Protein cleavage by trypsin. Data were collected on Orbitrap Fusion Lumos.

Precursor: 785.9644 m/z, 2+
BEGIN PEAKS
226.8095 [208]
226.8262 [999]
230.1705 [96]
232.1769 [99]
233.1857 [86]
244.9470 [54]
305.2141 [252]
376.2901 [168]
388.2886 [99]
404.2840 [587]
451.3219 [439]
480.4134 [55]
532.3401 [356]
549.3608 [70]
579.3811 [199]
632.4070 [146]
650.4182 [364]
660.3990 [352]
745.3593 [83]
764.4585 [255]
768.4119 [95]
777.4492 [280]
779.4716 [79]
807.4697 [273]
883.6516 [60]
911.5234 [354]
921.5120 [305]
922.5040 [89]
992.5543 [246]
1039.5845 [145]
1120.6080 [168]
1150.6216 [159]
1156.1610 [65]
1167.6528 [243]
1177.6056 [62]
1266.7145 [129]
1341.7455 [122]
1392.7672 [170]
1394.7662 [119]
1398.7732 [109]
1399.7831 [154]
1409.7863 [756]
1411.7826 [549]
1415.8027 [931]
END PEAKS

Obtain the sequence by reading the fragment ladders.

Given a precursor m/z of 785.9644 and a charge of 2+, the neutral mass equals 1569.914 Da.

y series, read from the C-terminus, beginning at water plus a proton (19.018):
y1 451.3219: +432.3041 = K(+304.21)
y2 579.3811: +128.0592 = Q
y3 650.4182: +71.0371 = A
y4 764.4585: +114.0403 = N
y5 911.5234: +147.0649 = F
y6 1039.5845: +128.0611 = Q
y7 1167.6528: +128.0683 = Q
Taking the last y ion from MH+ leaves 403.27 = V with the terminal +304.21

The b series goes from the N-terminus, and its starting value is a proton (1.007):
b1 404.2840: +403.2767 = V with the terminal +304.21
b2 532.3401: +128.0561 = Q
b3 660.3990: +128.0589 = Q
b4 807.4697: +147.0707 = F
b5 921.5120: +114.0423 = N
b6 992.5543: +71.0423 = A
b7 1120.6080: +128.0537 = Q
What is left from the last b ion to MH+ less water: 432.30 = K(+304.21)

Answer: the peptide is (tmtpro)-VQQFNAQK(tmtpro), with calculated mass 1569.912 Da.

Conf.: secure
Peak assignments:
mz,ion
305.2141,intact tag
376.2901,a1
404.2840,b1
451.3219,y1
532.3401,b2
579.3811,y2
632.4070,a3
650.4182,y3
660.3990,b3
764.4585,y4
777.4492,parent-NH3 2+
779.4716,a4
807.4697,b4
911.5234,y5
921.5120,b5
992.5543,b6
1039.5845,y6
1120.6080,b7
1150.6216,y7-NH3
1167.6528,y7